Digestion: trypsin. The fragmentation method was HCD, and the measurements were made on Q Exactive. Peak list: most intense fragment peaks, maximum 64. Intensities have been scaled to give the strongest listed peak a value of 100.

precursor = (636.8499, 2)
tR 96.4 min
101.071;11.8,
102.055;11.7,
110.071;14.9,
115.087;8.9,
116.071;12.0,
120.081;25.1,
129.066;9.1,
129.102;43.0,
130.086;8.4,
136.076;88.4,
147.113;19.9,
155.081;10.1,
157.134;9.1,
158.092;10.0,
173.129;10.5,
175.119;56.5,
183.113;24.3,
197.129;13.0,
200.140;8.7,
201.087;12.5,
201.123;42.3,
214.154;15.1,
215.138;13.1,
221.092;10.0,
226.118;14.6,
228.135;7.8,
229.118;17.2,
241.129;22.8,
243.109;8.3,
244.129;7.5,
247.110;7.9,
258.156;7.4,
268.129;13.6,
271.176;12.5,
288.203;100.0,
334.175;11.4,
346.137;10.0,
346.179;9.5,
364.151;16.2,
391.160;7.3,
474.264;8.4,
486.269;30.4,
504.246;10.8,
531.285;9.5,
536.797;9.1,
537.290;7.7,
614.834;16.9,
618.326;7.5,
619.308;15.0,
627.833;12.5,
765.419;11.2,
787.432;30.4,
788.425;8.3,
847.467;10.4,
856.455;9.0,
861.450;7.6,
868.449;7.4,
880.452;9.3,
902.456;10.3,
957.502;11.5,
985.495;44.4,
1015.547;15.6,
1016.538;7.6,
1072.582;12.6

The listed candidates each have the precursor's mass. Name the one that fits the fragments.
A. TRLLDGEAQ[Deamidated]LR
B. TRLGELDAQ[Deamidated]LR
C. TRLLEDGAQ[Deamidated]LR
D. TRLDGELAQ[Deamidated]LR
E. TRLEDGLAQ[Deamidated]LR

Answer: D
b and y ions matched in the spectrum: 7 for A, 7 for B, 7 for C, 9 for D and 7 for E.

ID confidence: 99%
Interpreted peaks:
  175.12 y1
  288.20 y2
  787.43 y7
  902.46 y8
  1015.55 y9
  258.16 b2
  486.27 b4
  856.46 b8
  985.50 b9
  158.09 y1-NH3
  271.18 y2-NH3
  241.13 b2-NH3
  957.50 a9
  102.06 imm. E